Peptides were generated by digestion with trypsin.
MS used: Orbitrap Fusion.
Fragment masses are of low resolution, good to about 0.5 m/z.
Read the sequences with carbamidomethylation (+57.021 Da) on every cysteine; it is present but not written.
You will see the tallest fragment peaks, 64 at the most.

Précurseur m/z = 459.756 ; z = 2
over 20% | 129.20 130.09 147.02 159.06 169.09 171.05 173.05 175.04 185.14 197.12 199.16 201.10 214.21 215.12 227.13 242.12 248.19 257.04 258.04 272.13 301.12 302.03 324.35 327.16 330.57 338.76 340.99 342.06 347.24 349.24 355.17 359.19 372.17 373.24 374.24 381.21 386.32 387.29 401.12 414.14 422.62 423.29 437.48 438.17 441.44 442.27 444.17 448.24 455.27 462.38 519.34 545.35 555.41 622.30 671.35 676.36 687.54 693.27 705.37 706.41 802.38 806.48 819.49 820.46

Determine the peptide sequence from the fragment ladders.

The precursor at m/z 459.756, charge 2+, has a neutral mass of 917.497 Da.

y fragments, read from the C-terminus, starting with one water and one proton (19.018):
y1 147.02: +128.00 = K/Q
y2 248.19: +101.17 = T
y3 347.24: +99.05 = V
y4 448.24: +101.00 = T
y5 519.34: +71.10 = A
y6 705.37: +186.03 = W
y7 819.49: +114.12 = N
Last y ion to whole peptide (MH+): 99.01 = V

b series, read from the N-terminus, beginning at a proton (1.007):
b2 214.21: +213.20 = a gap (could be G + R, or N + V, in either order)
b(n) 671.35: +457.14 = an unread stretch
Gap between the last b ion and the whole peptide (MH+, less water): 229.14 = a gap (could be D + N, or K/Q + T, in either order)

VNWATVTK is the matched peptide, and its calculated mass is 917.497 Da. Telling K from Q takes more than these masses.

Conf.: 0.99
Peak annotations: y1 at 147.02, W immonium at 159.06, b2-NH3 at 197.12, b2 at 214.21, y2 at 248.19, y3 at 347.24, a3 at 372.17, y4 at 448.24, y5 at 519.34, b6 at 671.35, y6 at 705.37, y6 13C at 706.41, y7-NH3 at 802.38, y7 at 819.49